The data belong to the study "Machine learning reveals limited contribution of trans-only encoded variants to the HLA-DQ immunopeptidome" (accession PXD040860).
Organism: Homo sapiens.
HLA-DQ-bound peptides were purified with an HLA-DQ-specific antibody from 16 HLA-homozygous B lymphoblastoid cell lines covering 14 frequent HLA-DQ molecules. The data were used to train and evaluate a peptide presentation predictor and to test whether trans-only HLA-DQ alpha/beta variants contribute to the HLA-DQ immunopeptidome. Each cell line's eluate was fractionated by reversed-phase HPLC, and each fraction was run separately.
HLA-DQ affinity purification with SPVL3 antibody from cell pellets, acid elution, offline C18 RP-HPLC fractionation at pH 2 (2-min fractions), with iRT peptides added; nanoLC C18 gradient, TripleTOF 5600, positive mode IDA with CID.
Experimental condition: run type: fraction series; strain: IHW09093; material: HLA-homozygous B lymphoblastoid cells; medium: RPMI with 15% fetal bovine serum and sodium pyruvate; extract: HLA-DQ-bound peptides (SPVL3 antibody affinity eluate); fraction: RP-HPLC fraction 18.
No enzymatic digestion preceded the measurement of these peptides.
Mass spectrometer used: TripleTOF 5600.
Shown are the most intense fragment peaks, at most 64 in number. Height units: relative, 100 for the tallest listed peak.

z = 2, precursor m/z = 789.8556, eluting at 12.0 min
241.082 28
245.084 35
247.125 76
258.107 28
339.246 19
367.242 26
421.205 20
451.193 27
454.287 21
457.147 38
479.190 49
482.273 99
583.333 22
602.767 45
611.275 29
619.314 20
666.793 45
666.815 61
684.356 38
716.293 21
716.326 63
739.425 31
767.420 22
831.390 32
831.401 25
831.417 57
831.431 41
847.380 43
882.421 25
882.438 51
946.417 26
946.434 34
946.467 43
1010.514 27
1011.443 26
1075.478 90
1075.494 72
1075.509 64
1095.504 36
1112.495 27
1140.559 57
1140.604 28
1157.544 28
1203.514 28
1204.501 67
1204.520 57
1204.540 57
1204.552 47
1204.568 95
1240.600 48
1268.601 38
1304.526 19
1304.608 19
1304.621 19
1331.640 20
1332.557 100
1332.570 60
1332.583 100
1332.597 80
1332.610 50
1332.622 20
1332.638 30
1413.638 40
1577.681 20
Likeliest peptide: RPIDTTM[Oxidation]DEEQVE (firm)
PTMs: oxidation on M7 | Molecular formula: C63H103N17O28S | Calculated mass: 1577.6879 Da | Error: +5.5 ppm | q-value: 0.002 | Source protein: Calcineurin B homologous protein 3 (TESC, Q96BS2) | Residues: 96-108 | Species: Homo sapiens | Neutral mass: 1577.697 Da | Residues the ladder does not order: R1-I3
What each peak is: y2+ at 247.125, a3+ at 339.246, b3+ at 367.242, b4+ at 482.273, b5+ at 583.333, b10++ at 602.767, b11++ at 666.793, b6+ at 684.356, b12++ at 716.326, b7+ at 831.401, b8-CH4SO+ at 882.438, b8+ at 946.434, b9+ at 1075.478, b10+ at 1204.520, b11+ at 1332.570, b12-H2O+ at 1413.638